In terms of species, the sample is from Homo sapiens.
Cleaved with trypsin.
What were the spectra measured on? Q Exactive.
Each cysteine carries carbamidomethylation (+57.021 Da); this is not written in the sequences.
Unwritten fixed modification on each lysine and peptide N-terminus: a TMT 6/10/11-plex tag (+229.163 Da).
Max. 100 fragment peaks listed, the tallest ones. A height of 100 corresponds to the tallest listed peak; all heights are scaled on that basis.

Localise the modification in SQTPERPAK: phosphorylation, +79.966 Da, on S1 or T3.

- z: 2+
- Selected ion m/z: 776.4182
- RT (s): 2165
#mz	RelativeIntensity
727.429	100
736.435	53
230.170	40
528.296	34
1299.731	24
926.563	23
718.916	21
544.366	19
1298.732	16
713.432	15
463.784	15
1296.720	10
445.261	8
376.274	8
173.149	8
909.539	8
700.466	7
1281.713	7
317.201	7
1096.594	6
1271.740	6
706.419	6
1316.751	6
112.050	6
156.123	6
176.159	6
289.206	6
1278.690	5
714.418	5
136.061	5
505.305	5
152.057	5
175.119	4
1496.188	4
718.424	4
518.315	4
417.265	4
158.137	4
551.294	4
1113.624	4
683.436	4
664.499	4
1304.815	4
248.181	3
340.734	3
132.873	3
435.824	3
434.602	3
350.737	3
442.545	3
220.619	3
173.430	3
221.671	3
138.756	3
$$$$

There is a fit between b1 at 317.201 and b2 at 445.261 and T3, and none between b1 at 317.201 and b2 at 445.261 and S1. The site is T3: SQT[+79.9663]PERPAK.

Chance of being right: 0.99
Fragment annotation: 727.429 [prec-H3PO4++]; 230.170 [intact tag]; 528.296 [b3-H3PO4]; 926.563 [y6]; 544.366 [y3]; 463.784 [y6++]; 445.261 [b2]; 376.274 [y1]; 909.539 [y6-NH3]; 700.466 [y4]; 317.201 [b1]; 289.206 [a1]; 505.305 [y7-H3PO4++]; 417.265 [a2]; 551.294 [internal PERPA]; 683.436 [y4-NH3]; 350.737 [y4++]